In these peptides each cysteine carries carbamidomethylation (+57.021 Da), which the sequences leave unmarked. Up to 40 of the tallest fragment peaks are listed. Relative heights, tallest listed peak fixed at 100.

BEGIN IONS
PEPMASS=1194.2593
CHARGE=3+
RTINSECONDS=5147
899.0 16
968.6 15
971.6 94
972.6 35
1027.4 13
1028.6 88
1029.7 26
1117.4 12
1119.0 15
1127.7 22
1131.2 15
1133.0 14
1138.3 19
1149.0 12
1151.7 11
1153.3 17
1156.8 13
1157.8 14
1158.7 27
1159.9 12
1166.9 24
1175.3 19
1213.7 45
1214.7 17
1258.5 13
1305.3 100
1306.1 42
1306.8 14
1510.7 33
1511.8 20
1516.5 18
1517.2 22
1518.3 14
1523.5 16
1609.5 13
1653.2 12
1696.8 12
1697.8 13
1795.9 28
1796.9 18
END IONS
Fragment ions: 971.6 is y9, 1028.6 is y10 +G, 1213.7 is y12 +GQ, 1510.7 is b14, 1696.8 is b15 +W, 1795.9 is b16 +V, 1127.7 is b21²⁺, 1305.3 is b25²⁺, 1653.2 is b32²⁺, 968.6 is b18-H2O²⁺, 1175.3 is b22-H2O²⁺, 1156.8 is y22²⁺ or y11, 972.6 is y9 iso1, 1029.7 is y10 iso1, 1214.7 is y12 iso1, 1511.8 is b14 iso1, 1796.9 is b16 iso1
Peptide: YSIGGLSPNSEYEIWVSAVNSIGQGPPSESVVTR as its M+1 isotope (0.45); alternatively YSIGGLSPNSEYEIWVSAVN[+0.9840]SIGQGPPSESVVTR (0.05); alternatively YSIGGLSPN[+0.9840]SEYEIWVSAVNSIGQGPPSESVVTR (0.05)

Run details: Sample: Mus musculus. Digest: trypsin. Acquired on LTQ Orbitrap with CID. Fragment tolerance: 0.5 m/z.